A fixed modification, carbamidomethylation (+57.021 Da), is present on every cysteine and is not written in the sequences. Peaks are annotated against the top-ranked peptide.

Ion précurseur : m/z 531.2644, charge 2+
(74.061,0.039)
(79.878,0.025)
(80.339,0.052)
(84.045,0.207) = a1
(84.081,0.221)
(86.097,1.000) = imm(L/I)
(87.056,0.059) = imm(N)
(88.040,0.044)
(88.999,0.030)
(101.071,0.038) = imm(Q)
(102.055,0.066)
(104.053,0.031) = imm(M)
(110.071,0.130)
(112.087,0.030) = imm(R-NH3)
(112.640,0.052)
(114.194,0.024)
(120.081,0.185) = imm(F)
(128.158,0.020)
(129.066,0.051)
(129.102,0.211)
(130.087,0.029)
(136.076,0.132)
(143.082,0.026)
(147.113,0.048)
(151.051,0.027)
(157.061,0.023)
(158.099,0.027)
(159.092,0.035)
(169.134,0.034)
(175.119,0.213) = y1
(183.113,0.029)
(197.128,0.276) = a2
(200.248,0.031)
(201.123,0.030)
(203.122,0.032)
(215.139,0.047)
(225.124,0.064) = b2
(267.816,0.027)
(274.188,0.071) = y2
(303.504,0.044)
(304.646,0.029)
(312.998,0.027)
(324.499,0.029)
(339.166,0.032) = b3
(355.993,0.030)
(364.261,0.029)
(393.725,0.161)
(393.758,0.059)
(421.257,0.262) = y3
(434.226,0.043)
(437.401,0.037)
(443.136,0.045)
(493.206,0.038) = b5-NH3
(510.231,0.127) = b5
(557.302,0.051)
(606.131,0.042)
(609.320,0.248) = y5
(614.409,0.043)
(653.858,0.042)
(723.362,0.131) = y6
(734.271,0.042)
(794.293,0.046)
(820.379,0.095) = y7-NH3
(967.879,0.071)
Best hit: [Gln->pyro-Glu]-QINNGMFVR (99%)
Formula: C46H72N14O13S
Calculated monoisotopic mass: 1060.5124 Da
Precursor error: +1.7 ppm
Intensity explained: 56%
Neutral mass: 1060.514 Da
Residues the ladder does not order: Q1-I2

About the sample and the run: Sample source (organism): Schistosoma mansoni. Sample details: material: esophageal fragment; time: adult, 45 days after mouse infection. The peptides come from proteins digested with trypsin.